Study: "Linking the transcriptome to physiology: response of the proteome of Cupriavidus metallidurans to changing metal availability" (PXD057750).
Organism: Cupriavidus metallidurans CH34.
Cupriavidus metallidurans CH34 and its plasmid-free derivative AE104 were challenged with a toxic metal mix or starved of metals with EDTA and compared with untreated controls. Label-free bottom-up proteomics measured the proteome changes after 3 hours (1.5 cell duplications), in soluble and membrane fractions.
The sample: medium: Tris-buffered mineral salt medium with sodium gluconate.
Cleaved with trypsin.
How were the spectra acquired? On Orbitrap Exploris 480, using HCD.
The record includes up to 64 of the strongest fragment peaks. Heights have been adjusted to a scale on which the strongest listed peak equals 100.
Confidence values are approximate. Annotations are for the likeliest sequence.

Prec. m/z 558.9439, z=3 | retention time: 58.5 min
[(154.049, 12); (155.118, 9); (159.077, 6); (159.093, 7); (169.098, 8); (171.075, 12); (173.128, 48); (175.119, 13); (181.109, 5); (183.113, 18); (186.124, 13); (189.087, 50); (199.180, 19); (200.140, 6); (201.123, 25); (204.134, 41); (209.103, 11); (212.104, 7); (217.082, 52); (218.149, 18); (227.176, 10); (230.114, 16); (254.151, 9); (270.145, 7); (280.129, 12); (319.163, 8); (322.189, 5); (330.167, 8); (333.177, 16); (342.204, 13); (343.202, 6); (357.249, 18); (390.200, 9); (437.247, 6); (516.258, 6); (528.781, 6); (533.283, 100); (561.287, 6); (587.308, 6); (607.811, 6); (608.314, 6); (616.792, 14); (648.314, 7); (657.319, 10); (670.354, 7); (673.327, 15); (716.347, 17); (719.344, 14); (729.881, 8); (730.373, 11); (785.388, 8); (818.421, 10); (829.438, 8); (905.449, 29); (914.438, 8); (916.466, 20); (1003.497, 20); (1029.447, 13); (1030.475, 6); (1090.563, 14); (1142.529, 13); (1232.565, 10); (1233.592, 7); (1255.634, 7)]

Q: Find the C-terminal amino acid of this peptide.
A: It is lysine (K).

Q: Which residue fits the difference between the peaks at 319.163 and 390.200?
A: The peaks are 71.037 apart, matching alanine (A) with residue mass 71.037.

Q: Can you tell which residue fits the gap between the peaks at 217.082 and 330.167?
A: Difference 113.085, in line with leucine or isoleucine (L/I) (residue mass 113.084).

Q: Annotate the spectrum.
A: 186.124 [y2-H2O]; 189.087 [a2]; 204.134 [y2]; 217.082 [b2]; 319.163 [y3]; 330.167 [b3]; 342.204 [int. LLD]; 390.200 [y4]; 437.247 [y8(2+)]; 616.792 [y11(2+)]; 673.327 [y12(2+)]; 729.881 [y13(2+)]; 785.388 [y14-H2O(2+)]; 1232.565 [y11]

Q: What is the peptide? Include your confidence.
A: SELLDEN(deam)DRVIADGK (very likely, 95%)

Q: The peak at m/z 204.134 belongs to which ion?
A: m/z 204.134 = y2; the last 2 residues (GK), charge 1+.

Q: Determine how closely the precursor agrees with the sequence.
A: A theoretical m/z of 558.9442 puts the error at -0.6 ppm.

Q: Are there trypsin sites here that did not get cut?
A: 1 (after R9).

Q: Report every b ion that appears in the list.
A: b2 and b3.